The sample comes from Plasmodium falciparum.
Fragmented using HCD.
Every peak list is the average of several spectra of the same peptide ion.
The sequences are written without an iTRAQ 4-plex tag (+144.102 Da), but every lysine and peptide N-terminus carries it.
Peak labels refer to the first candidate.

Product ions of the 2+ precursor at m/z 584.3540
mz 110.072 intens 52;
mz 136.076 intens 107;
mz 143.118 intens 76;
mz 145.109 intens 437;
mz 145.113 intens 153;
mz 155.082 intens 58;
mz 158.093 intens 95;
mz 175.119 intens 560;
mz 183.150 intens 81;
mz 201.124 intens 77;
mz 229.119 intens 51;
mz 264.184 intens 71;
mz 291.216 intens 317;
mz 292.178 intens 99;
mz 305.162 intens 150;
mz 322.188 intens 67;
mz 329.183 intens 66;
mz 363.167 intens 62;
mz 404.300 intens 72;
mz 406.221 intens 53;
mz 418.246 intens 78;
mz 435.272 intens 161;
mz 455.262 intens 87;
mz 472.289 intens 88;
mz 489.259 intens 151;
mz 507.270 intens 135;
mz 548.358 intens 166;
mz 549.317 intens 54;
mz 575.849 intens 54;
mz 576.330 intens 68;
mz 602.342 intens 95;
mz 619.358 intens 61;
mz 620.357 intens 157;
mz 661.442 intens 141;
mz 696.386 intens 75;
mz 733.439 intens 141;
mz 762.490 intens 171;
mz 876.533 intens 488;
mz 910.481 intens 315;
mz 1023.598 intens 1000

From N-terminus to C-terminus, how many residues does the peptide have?
Residue count: 8.

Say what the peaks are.
y1 +R (175.119), y2 +F (322.188), y3 +L (435.272), y4 +I (548.358), y5 +I (661.442), y6 +T (762.490), y7 +N (876.533), b1 +F (292.178), b2 +N (406.221), b3 +T (507.270), b4 +I (620.357), b5 +I (733.439), y1-NH3 (158.093), y2-NH3 (305.162), y3-NH3 (418.246), b3-H2O (489.259), b4-H2O (602.342), a1 (264.184), internal NTI (329.183), intact tag (145.109)

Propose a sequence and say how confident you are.
FNTIILFR, probability 99%

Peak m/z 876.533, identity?
Ion y7 is the peak at m/z 876.533: the last 7 residues (NTIILFR), charge 1+.

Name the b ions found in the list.
b1, b2, b3, b4 and b5.

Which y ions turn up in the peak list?
y1, y2, y3, y4, y5, y6 and y7.